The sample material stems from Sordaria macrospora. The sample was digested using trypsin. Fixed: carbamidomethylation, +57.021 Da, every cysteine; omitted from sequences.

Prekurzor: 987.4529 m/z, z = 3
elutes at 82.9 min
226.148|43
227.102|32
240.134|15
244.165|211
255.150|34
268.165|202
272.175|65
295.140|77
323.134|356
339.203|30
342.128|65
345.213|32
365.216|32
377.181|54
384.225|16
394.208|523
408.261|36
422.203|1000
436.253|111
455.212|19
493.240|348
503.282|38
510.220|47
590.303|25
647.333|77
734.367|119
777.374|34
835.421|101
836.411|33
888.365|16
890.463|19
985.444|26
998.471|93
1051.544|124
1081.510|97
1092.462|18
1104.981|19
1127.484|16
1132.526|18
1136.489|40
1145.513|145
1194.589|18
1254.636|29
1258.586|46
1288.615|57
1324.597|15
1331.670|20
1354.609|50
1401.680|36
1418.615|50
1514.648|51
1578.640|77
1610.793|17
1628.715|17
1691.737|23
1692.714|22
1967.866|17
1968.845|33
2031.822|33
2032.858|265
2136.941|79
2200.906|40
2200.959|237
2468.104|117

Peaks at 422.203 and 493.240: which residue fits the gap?
Measured gap 71.037 versus residue mass 71.037: a match to alanine (A).

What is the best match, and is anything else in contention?
* [-17.0265]-QNPVAPVAPAPEDLCCIM[+15.9949]YTSGSTGTPK (secure, 99%)

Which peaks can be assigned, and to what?
m/z 244.165: y2
m/z 345.213: y3
m/z 503.282: y5
m/z 647.333: y7
m/z 734.367: y8
m/z 835.421: y9
m/z 998.471: y10
m/z 1145.513: y11
m/z 1258.586: y12
m/z 1418.615: y13
m/z 1578.640: y14
m/z 1691.737: y15
m/z 2032.858: y18
m/z 2200.959: y20
m/z 1136.489: y21^2
m/z 2468.104: y23
m/z 323.134: b3
m/z 422.203: b4
m/z 493.240: b5
m/z 384.225: y4-H2O
m/z 1081.510: y11-CH4SO
m/z 2136.941: y20-CH4SO
m/z 1092.462: y20-NH3^2
m/z 295.140: a3
m/z 394.208: a4
m/z 227.102: int PE
m/z 240.134: int APA
m/z 268.165: int PVA
m/z 339.203: int APVA
m/z 342.128: int PED
m/z 365.216: int PVAP
m/z 436.253: int PVAPA
m/z 455.212: int PEDL
m/z 510.220: int PAPED

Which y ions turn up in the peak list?
y2, y3, y5, y7, y8, y9, y10, y11, y12, y13, y14, y15, y18, y20, y21 and y23.

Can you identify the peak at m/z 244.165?
m/z 244.165 is identified as y2, representing the last 2 residues (PK), charge 1+.

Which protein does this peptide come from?
AMP-dependent synthetase/ligase domain-containing protein (SMACR_01764, A0A8S9A0U6), residues 258 to 285.

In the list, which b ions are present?
b3, b4 and b5.